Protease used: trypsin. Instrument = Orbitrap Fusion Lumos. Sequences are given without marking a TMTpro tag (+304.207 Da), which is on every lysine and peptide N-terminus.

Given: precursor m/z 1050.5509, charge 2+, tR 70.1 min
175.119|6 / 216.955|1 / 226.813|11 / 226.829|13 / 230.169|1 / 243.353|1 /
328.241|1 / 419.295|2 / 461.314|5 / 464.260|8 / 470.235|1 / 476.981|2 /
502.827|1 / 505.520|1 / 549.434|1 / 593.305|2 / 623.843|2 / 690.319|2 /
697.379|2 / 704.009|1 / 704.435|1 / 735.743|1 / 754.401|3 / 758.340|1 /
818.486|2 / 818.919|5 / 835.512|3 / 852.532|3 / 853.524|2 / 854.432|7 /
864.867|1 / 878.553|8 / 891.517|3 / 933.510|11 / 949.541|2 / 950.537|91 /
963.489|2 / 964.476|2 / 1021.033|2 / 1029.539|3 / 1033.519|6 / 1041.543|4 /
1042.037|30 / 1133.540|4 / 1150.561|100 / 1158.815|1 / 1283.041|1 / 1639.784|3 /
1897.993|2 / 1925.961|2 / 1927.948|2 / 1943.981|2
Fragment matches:
mz,ion
1150.561,y10
950.537,b5
1042.037,parent-17(2+)
933.510,b5-17
464.260,y4
175.119,y1
818.919,b11(2+)
461.314,b1
1133.540,y10-17
1041.543,parent-18(2+)
835.512,b4
1639.784,y14
754.401,b10(2+)
818.486,b4-17
690.319,y12(2+)
1925.961,b14
593.305,y5
963.489,b14(2+)
697.379,b9(2+)
1897.993,a14
623.843,b8(2+)
704.435,b3-17
Call: RFLNDPQAFNEAFAR (prob. 99%)
Elemental formula: C89[13C]7H143N25[15N]2O26; Calculated monoisotopic mass: 2099.0873 Da; Order not fixed by the main ion series: F2-L3, P6-A8, A12-A14